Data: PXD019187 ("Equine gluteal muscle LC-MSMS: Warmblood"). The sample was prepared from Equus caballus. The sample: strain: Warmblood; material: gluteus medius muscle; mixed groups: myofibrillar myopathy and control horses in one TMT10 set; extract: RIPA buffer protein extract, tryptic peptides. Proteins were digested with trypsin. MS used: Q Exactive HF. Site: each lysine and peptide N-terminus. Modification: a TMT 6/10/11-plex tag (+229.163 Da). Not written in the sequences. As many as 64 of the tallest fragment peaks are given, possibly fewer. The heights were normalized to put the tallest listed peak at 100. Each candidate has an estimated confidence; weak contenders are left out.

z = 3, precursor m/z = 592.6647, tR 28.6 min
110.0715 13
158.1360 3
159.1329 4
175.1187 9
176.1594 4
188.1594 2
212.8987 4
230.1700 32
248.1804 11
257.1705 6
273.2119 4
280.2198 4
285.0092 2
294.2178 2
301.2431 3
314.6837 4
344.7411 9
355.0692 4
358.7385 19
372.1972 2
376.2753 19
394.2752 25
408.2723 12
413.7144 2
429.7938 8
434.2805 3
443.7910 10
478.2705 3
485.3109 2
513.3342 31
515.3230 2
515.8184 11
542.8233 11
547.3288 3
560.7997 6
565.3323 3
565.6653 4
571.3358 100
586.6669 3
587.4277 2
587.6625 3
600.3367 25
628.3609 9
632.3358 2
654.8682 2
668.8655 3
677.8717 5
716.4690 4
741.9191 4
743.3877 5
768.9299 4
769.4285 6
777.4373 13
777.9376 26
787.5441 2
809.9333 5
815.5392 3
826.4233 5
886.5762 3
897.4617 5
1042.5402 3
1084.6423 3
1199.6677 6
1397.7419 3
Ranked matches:
#1 KEVAM(ox)DDHK	99%
Modified residues: oxidation on M5 | Calculated monoisotopic mass: 1774.9856 Da | Matched intensity: 55% | Cleavages seen: 8 of 8 | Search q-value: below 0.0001 | Source protein: Sodium/potassium-transporting ATPase subunit alpha (ATP1A2, A0A3Q2KVK7) | Position in protein: 35-43
Fragment matches:
571.3358 → precursor-CH4SO+++
230.1700 → tag ion
513.3342 → y2
358.7385 → b2++
376.2753 → y1
110.0715 → imm H
408.2723 → b3++
443.7910 → b4++
628.3609 → y3
1199.6677 → b7-CH4SO
257.1705 → y2++
897.4617 → y6-CH4SO
826.4233 → y5-CH4SO
743.3877 → y4
716.4690 → b2
314.6837 → y3++
886.5762 → b4
1084.6423 → b6-CH4SO
815.5392 → b3
586.6669 → precursor-H2O+++
294.2178 → b1++
632.3358 → b7++
372.1972 → y4++
587.4277 → b1
787.5441 → a3